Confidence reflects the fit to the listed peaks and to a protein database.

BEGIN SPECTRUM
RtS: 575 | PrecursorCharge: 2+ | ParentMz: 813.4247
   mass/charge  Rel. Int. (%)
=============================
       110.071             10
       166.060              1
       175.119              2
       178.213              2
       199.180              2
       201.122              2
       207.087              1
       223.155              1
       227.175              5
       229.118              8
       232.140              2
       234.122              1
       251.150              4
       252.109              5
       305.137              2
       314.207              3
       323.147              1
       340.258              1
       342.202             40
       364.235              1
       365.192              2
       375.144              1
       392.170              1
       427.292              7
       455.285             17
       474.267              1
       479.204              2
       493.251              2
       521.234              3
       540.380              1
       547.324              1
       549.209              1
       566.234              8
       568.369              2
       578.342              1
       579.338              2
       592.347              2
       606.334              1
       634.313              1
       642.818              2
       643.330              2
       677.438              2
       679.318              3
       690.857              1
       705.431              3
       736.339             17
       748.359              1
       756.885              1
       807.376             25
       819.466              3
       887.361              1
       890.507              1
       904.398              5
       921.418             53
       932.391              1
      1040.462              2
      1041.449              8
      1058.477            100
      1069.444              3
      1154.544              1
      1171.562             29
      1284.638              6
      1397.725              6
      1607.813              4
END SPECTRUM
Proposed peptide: LDILIHNAGISSC(+57.02)GR (confidence 99%)
Chemical formula: C68H116N22O22S; Monoisotopic mass: 1624.8355 Da; Error: -0.4 ppm; Share of listed intensity explained: 92%; Observed mass: 1624.835 Da; Order taken from the database: none
Marked peaks:
175.119,y_1
232.140,y_2
392.170,y_3
479.204,y_4
566.234,y_5
679.318,y_6
736.339,y_7
807.376,y_8
921.418,y_9
1058.477,y_10
1171.562,y_11
1284.638,y_12
1397.725,y_13
756.885,y_14^2+
229.118,b_2
342.202,b_3
455.285,b_4
568.369,b_5
705.431,b_6
819.466,b_7
890.507,b_8
474.267,b_9^2+
375.144,y_3-NH3
549.209,y_5-NH3
904.398,y_9-NH3
1040.462,y_10-H2O
1041.449,y_10-NH3
521.234,y_10-NH3^2+
1154.544,y_11-NH3
634.313,y_12-NH3^2+
690.857,y_13-NH3^2+
201.122,a_2
314.207,a_3
427.292,a_4
677.438,a_6
199.180,int IL-CO
223.155,int IH-CO
227.175,int IL
251.150,int IH
252.109,int HN
323.147,int HNA
340.258,int ILI
364.235,int LIH
365.192,int IHN
110.071,immonium H

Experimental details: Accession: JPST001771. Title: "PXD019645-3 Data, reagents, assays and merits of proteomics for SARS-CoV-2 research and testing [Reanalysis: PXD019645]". The sample: material: cells. The digesting enzyme was trypsin. Tandem mass spectra were obtained on Orbitrap Fusion Lumos.